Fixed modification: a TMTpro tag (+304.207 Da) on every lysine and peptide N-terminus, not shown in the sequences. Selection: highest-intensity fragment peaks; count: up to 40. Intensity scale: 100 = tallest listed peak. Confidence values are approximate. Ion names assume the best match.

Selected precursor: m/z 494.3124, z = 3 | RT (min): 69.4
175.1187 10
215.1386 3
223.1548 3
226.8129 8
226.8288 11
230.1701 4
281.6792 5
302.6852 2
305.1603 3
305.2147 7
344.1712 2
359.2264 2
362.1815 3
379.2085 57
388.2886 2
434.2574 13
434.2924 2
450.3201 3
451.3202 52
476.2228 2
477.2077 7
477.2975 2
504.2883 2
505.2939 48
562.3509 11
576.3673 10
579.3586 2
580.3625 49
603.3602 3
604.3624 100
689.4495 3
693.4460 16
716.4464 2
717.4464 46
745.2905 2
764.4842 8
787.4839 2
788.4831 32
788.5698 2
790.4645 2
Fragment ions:
451.32,y1 +K
580.36,y2 +E
693.45,y3 +L
764.48,y4 +A
434.26,b1 +E
505.29,b2 +A
604.36,b3 +V
717.45,b4 +L
788.48,b5 +A
434.29,y1-NH3
562.35,y2-H2O
281.68,y2-H2O 2+
477.30,a2
576.37,a3
689.45,a4
305.21,cleaved tag
Leading candidate: EAVLALEK (prob. 99%)
Share of listed intensity explained: 75%
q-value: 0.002
Neutral mass: 1479.915 Da
Residues whose order the peaks leave open: none

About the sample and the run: Derived from Bdellovibrio bacteriovorus HD100. Peptides were generated by digestion with trypsin. Instrument used: Orbitrap Fusion Lumos.